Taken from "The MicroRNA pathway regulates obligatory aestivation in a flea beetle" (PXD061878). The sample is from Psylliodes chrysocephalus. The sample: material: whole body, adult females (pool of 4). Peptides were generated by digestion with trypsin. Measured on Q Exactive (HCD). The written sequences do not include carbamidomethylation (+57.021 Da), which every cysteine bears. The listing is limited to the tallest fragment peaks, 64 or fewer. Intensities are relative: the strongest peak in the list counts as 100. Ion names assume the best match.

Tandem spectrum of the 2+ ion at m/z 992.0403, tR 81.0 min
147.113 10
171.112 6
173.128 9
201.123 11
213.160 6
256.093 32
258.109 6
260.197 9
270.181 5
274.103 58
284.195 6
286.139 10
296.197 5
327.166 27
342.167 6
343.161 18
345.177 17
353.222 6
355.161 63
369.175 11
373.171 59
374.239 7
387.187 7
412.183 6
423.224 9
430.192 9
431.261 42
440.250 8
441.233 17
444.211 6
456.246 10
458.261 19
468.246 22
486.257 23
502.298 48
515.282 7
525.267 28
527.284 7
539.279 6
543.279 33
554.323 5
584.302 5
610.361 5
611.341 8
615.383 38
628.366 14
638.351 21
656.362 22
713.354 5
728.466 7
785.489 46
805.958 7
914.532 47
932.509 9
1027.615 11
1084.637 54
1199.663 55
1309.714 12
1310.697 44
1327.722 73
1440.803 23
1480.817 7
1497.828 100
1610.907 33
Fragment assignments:
y1+	147.113
y2+	260.197
y3+	374.239
y4+	431.261
y5+	502.298
y6+	615.383
y7+	728.466
y8+	785.489
y9+	914.532
y10+	1027.615
y11+	1084.637
y12+	1199.663
y13+	1327.722
y14+	1440.803
y15+	1497.828
y16+	1610.907
y16++	805.958
b3+	274.103
b4+	373.171
b5+	486.257
b6+	543.279
b7+	656.362
y13-H2O+	1309.714
y13-NH3+	1310.697
b3-H2O+	256.093
b4-H2O+	355.161
b5-H2O+	468.246
b6-H2O+	525.267
b7-H2O+	638.351
a4+	345.177
a5+	458.261
a6+	515.282
a7+	628.366
int LG	171.112
int TV-CO	173.128
int TV	201.123
int VL	213.160
int VLG	270.181
int LGI	284.195
int DGI	286.139
Best hit: GDTVLGIQDGIEGLLAGNIK
Estimated confidence: 0.99
Chemical formula: C86H147N23O30
Matched intensity: 84%
Cleavages seen: 17 of 19
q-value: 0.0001
Organism: Psylliodes chrysocephalus
Observed mass: 1982.066 Da